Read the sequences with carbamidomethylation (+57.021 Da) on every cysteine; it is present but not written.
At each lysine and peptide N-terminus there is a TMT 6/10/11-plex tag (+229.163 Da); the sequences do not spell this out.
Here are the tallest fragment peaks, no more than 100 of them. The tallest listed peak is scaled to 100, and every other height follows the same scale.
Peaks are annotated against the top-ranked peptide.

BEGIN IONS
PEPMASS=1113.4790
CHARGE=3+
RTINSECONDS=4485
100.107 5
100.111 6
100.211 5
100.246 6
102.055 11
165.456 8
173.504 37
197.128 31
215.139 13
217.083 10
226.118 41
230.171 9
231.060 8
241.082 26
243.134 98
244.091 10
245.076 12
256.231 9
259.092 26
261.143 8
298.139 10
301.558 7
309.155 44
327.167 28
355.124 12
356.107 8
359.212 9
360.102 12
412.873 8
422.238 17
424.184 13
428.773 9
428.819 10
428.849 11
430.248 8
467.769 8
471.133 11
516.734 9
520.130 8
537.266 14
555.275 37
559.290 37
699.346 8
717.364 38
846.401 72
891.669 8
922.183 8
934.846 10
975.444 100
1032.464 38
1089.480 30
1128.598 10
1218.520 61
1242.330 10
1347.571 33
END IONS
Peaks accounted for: 975.44 = b7, 243.13 = y2-H2O, 846.40 = b6, 1218.52 = b10, 309.16 = int(PQT-H2O), 226.12 = int(PQ), 1032.46 = b8, 717.36 = b5, 559.29 = b3, 555.28 = int(PQTID), 1347.57 = b11, 197.13 = int(TI-H2O), 1089.48 = b9, 327.17 = int(PQT), 259.09 = int(EE), 241.08 = int(EE-H2O), 215.14 = int(TI), 360.10 = int(EDD), 245.08 = int(ED), 102.06 = imm E, 244.09 = int(EGG), 217.08 = int(ED-CO), 359.21 = b1, 230.17 = intact tag, 699.35 = b5-H2O, 430.25 = b2, 261.14 = y2, 231.06 = int(DD)
Top hit: EAEGTEEGGEEEDDEEMDPQTIDSLIEL
Conf.: strong
Modifications: only the fixed ones
Precursor mass error: -2.7 ppm
Share of listed intensity explained: 76%
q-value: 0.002
Protein: Neurosecretory protein VGF (VGF, O15240)
Neutral mass: 3337.415 Da

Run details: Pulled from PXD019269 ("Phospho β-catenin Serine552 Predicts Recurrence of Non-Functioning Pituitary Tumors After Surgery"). Sample organism: Homo sapiens. Conditions of this sample: material: pituitary tumour tissue; clinical group: non-functioning pituitary tumour; extract: TiO2 phosphopeptide enrichment; tmt channels: non-invasive/non-recurrent (126), invasive (127, 129), recurrent (130); fraction: bRPLC fraction 10. The peptides result from digestion with trypsin. Mass spectrometer LTQ Orbitrap, fragmentation HCD.